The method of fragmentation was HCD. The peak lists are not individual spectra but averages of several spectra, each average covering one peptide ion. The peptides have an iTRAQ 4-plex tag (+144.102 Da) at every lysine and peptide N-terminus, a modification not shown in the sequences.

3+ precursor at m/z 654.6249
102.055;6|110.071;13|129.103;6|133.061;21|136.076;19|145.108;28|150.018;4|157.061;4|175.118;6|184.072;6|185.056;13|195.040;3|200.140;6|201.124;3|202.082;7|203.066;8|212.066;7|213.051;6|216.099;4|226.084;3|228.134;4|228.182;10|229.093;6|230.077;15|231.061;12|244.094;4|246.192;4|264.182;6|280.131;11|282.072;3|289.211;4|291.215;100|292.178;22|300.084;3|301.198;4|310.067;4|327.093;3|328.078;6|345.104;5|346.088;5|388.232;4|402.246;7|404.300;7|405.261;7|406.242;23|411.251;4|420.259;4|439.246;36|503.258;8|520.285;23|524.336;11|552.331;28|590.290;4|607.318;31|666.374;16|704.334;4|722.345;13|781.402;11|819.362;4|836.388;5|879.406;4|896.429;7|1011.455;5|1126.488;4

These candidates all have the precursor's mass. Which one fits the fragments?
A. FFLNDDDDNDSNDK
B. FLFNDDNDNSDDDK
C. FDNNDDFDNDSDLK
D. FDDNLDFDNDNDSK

Choice A, FFLNDDDDNDSNDK. Matching the b and y ions to the spectrum gives 14 for A, 8 for B, 3 for C and 7 for D.

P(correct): 99%
Labelled peaks:
145.11: cleaved tag
184.07: int SN-H2O
185.06: int DS-H2O
200.14: int LN-CO
202.08: int SN
203.07: int DS
228.13: int LN
230.08: int ND
231.06: int DD
264.18: a1
291.22: y1
292.18: b1
345.10: int NDD
346.09: int DDD
388.23: y2-H2O
406.24: y2
411.25: a2
439.25: b2
503.26: y3-NH3
520.29: y3
524.34: a3
552.33: b3
590.29: y4-NH3
607.32: y4
666.37: b4
704.33: y5-H2O
722.35: y5
781.40: b5
819.36: y6-NH3
836.39: y6
879.41: b6-NH3
896.43: b6
1011.46: b7
1126.49: b8